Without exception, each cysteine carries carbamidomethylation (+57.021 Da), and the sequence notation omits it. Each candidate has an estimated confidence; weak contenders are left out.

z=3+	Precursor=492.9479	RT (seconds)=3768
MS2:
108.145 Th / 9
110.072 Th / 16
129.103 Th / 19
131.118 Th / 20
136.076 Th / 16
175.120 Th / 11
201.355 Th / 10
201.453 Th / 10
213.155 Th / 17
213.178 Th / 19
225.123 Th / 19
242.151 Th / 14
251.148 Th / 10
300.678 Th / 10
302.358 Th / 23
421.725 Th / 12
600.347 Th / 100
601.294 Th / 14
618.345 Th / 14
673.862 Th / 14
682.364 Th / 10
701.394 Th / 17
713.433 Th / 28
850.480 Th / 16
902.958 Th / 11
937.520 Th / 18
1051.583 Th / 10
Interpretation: IQAAGVSHIPNLTR
Match probability: 0.99
Molecular formula: C64H109N21O19
Calculated monoisotopic mass: 1475.8209 Da
Explained intensity: 58%
Cleavages seen: 7 of 13
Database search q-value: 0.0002
Protein's organism: Saccharomyces cerevisiae
Annotation: 600.347 -> y5, 713.433 -> y6, 225.123 -> b2-NH3, 937.520 -> y8, 850.480 -> y7, 110.072 -> immonium H, 242.151 -> b2, 618.345 -> y12(2+), 673.862 -> y13-NH3(2+), 175.120 -> y1, 300.678 -> y5(2+), 682.364 -> y13(2+), 251.148 -> int(HI)

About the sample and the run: Origin (species): Saccharomyces cerevisiae. Proteins were subjected to digestion with trypsin. Which instrument? Orbitrap Exploris 480.